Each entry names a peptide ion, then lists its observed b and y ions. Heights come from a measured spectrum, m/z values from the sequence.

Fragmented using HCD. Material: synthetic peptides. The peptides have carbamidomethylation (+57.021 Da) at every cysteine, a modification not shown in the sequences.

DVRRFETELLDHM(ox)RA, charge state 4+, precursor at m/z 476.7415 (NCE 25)
246.156, Intensität 6 (y2)
264.156, Intensität 3 (b4(2+))
265.629, Intensität 58 (y4(2+))
323.142, Intensität 12 (y5(2+))
379.684, Intensität 3 (y6(2+))
393.191, Intensität 25 (y3)
402.212, Intensität 4 (b6(2+))
436.226, Intensität 8 (y7(2+))
504.592, Intensität 22 (b12(3+))
517.257, Intensität 38 (b8(2+))
530.250, Intensität 16 (y4)
551.271, Intensität 13 (y9(2+))
573.799, Intensität 77 (b9(2+))
630.341, Intensität 34 (b10(2+))
645.277, Intensität 18 (y5)
687.854, Intensität 100 (b11(2+))

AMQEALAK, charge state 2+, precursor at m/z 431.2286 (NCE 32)
147.113, Intensität 22 (y1)
203.085, Intensität 21 (b2)
218.150, Intensität 47 (y2)
330.190, Intensität 4 (y6(2+))
331.143, Intensität 4 (b3)
331.234, Intensität 26 (y3)
395.710, Intensität 8 (y7(2+))
402.271, Intensität 40 (y4)
460.186, Intensität 4 (b4)
531.314, Intensität 50 (y5)
659.372, Intensität 100 (y6)
790.413, Intensität 13 (y7)

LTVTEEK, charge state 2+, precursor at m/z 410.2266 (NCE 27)
147.113, Intensität 6 (y1)
215.139, Intensität 34 (b2)
276.155, Intensität 14 (y2)
303.161, Intensität 3 (y5(2+))
353.685, Intensität 2 (y6(2+))
405.198, Intensität 6 (y3)
506.246, Intensität 39 (y4)
605.314, Intensität 100 (y5)
706.362, Intensität 71 (y6)

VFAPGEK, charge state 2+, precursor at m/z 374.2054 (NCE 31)
147.113, Intensität 12 (y1)
215.618, Intensität 5 (y4(2+))
247.144, Intensität 28 (b2)
276.155, Intensität 7 (y2)
318.181, Intensität 1 (b3)
333.177, Intensität 16 (y3)
430.230, Intensität 100 (y4)
501.267, Intensität 54 (y5)
648.335, Intensität 20 (y6)

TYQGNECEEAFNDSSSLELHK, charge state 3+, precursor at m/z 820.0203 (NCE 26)
147.113, Intensität 17 (y1)
265.118, Intensität 59 (b2)
284.172, Intensität 18 (y2)
393.177, Intensität 16 (b3)
397.256, Intensität 16 (y3)
450.743, Intensität 11 (y8(2+))
526.298, Intensität 15 (y4)
564.241, Intensität 6 (b5)
565.278, Intensität 20 (y10(2+))
638.812, Intensität 27 (y11(2+))
674.331, Intensität 17 (y12(2+))
693.284, Intensität 9 (b6)
726.414, Intensität 14 (y6)
738.852, Intensität 11 (y13(2+))
803.373, Intensität 23 (y14(2+))
813.446, Intensität 27 (y7)
883.388, Intensität 32 (y15(2+))
900.479, Intensität 41 (y8)
947.910, Intensität 14 (y16(2+))
1004.931, Intensität 11 (y17(2+))
1015.505, Intensität 31 (y9)
1033.442, Intensität 100 (y18(2+))
1097.471, Intensität 65 (y19(2+))
1111.400, Intensität 7 (b9)
1129.548, Intensität 48 (y10)
1182.437, Intensität 9 (b10)
1276.617, Intensität 29 (y11)
1347.654, Intensität 21 (y12)
1476.697, Intensität 7 (y13)

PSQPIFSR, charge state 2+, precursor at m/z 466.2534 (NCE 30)
175.119, Intensität 5 (y1)
185.092, Intensität 10 (b2)
262.151, Intensität 5 (y2)
310.182, Intensität 5 (y5(2+))
313.151, Intensität 9 (b3)
409.219, Intensität 10 (y3)
522.303, Intensität 6 (y4)
619.356, Intensität 100 (y5)
747.415, Intensität 17 (y6)
834.447, Intensität 34 (y7)

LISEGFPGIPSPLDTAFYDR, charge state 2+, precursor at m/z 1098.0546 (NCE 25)
175.119, Intensität 3 (y1)
227.175, Intensität 2 (b2)
290.146, Intensität 3 (y2)
314.207, Intensität 2 (b3)
443.250, Intensität 2 (b4)
453.209, Intensität 5 (y3)
500.271, Intensität 4 (b5)
600.278, Intensität 4 (y4)
641.309, Intensität 3 (y11(2+))
647.340, Intensität 20 (b6)
671.315, Intensität 3 (y5)
772.362, Intensität 6 (y6)
774.888, Intensität 29 (y14(2+))
801.414, Intensität 11 (b8)
848.422, Intensität 5 (y15(2+))
914.498, Intensität 31 (b9)
941.455, Intensität 2 (y17(2+))
984.971, Intensität 3 (y18(2+))
1097.526, Intensität 8 (y9)
1184.558, Intensität 2 (y10)
1281.611, Intensität 100 (y11)
1394.695, Intensität 3 (y12)
1451.717, Intensität 3 (y13)
1548.769, Intensität 48 (y14)
1752.859, Intensität 1 (y16)

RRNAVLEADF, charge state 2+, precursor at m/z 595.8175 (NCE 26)
166.086, Intensität 2 (y1)
281.113, Intensität 3 (y2)
299.183, Intensität 1 (b5(2+))
313.210, Intensität 1 (b2)
352.150, Intensität 1 (y3)
355.725, Intensität 2 (b6(2+))
420.246, Intensität 13 (b7(2+))
427.252, Intensität 1 (b3)
455.764, Intensität 4 (b8(2+))
481.193, Intensität 1 (y4)
498.290, Intensität 1 (b4)
513.278, Intensität 100 (b9(2+))
594.277, Intensität 1 (y5)
597.358, Intensität 1 (b5)
839.485, Intensität 1 (b7)

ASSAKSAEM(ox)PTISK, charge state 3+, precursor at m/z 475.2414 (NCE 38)
147.113, Intensität 46 (y1)
159.076, Intensität 70 (b2)
234.145, Intensität 97 (y2)
273.168, Intensität 9 (y5(2+))
347.229, Intensität 29 (y3)
445.241, Intensität 7 (b5)
448.277, Intensität 16 (y4)
532.273, Intensität 8 (b6)
545.329, Intensität 100 (y5)
554.289, Intensität 15 (y10(2+))
589.808, Intensität 5 (y11(2+))
633.324, Intensität 6 (y12(2+))
639.306, Intensität 5 (b13(2+))
692.365, Intensität 9 (y6)
732.352, Intensität 18 (b8)
821.407, Intensität 10 (y7)
892.444, Intensität 9 (y8)
979.477, Intensität 31 (y9)
1107.571, Intensität 5 (y10)

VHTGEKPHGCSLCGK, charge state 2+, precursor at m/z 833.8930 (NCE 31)
204.134, Intensität 11 (y2)
237.135, Intensität 100 (b2)
338.182, Intensität 30 (b3)
364.165, Intensität 33 (y3)
395.204, Intensität 4 (b4)
477.249, Intensität 6 (y4)
524.246, Intensität 25 (b5)
564.281, Intensität 8 (y5)
652.341, Intensität 26 (b6)
715.829, Intensität 60 (y13(2+))
724.312, Intensität 7 (y6)
732.330, Intensität 14 (b13(2+))
760.840, Intensität 12 (b14(2+))
781.333, Intensität 29 (y7)
784.359, Intensität 42 (y14(2+))
886.453, Intensität 10 (b8)
918.392, Intensität 9 (y8)
1015.445, Intensität 80 (y9)
1143.540, Intensität 16 (y10)
1303.621, Intensität 13 (b12)
1329.604, Intensität 29 (y12)
1430.651, Intensität 51 (y13)

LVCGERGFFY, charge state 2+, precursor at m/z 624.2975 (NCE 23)
182.081, Intensität 58 (y1)
213.160, Intensität 41 (b2)
329.150, Intensität 28 (y2)
373.190, Intensität 16 (b3)
460.226, Intensität 6 (b8(2+))
476.218, Intensität 2 (y3)
518.221, Intensität 62 (y8(2+))
567.755, Intensität 15 (y9(2+))
689.341, Intensität 4 (y5)
715.356, Intensität 8 (b6)
772.377, Intensität 2 (b7)
818.383, Intensität 5 (y6)
875.405, Intensität 31 (y7)
919.445, Intensität 31 (b8)
1035.435, Intensität 100 (y8)
1066.514, Intensität 29 (b9)
1134.504, Intensität 5 (y9)